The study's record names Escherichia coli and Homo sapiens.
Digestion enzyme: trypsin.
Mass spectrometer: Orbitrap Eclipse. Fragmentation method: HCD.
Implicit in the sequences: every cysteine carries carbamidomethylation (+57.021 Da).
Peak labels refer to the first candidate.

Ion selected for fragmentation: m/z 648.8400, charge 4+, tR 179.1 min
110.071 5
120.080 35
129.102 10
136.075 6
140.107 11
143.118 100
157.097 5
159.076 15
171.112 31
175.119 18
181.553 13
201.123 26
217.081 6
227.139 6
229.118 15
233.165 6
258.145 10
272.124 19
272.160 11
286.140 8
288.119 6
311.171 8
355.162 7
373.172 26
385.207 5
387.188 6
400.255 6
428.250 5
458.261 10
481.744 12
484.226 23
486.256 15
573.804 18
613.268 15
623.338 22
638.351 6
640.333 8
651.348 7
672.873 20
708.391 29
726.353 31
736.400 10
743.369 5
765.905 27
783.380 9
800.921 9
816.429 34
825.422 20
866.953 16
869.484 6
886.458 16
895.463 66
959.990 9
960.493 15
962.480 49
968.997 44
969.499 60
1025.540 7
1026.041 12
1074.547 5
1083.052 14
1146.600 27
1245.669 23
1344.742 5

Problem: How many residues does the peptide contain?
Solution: 24 residues long.

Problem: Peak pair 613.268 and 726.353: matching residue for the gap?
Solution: Between the peaks lies a gap of 113.085, matching leucine or isoleucine (L/I), for which the residue mass is 113.084.

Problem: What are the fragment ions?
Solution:
* 175.119 = y1
* 484.226 = y4
* 613.268 = y5
* 726.353 = y6
* 825.422 = y7
* 962.480 = y8
* 481.744 = y8++
* 1146.600 = y9
* 573.804 = y9++
* 1245.669 = y10
* 623.338 = y10++
* 1344.742 = y11
* 672.873 = y11++
* 708.391 = y12++
* 765.905 = y13++
* 816.429 = y14++
* 866.953 = y15++
* 895.463 = y16++
* 968.997 = y17++
* 1025.540 = y18++
* 1083.052 = y19++
* 171.112 = b2
* 272.160 = b3
* 428.250 = b5
* 886.458 = y16-H2O++
* 959.990 = y17-H2O++
* 960.493 = y17-NH3++
* 1074.547 = y19-NH3++
* 311.171 = b4-H2O
* 638.351 = b7-H2O
* 143.118 = a2
* 400.255 = a5
* 129.102 = GV-CO internal
* 157.097 = GV internal
* 159.076 = TG internal
* 201.123 = DL-CO internal
* 217.081 = TD internal
* 229.118 = DL internal
* 258.145 = TGV internal
* 272.124 = GVD internal
* 286.140 = DAV internal
* 288.119 = TDA internal
* 373.172 = TGVD internal
* 385.207 = GVDL internal
* 387.188 = TDAV internal
* 110.071 = Imm-H
* 120.080 = Imm-F
* 969.499 = y17++ iso1
* 1026.041 = y18++ iso1

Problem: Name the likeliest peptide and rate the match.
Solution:
* GITGVDLFGTTDAVVK(prop)HVLEGHDR (probable)

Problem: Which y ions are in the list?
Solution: y1, y4, y5, y6, y7, y8, y9, y10, y11, y12, y13, y14, y15, y16, y17, y18 and y19.

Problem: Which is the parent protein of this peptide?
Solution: Coatomer subunit alpha (COPA, P53621, Homo sapiens), residues 183 to 206.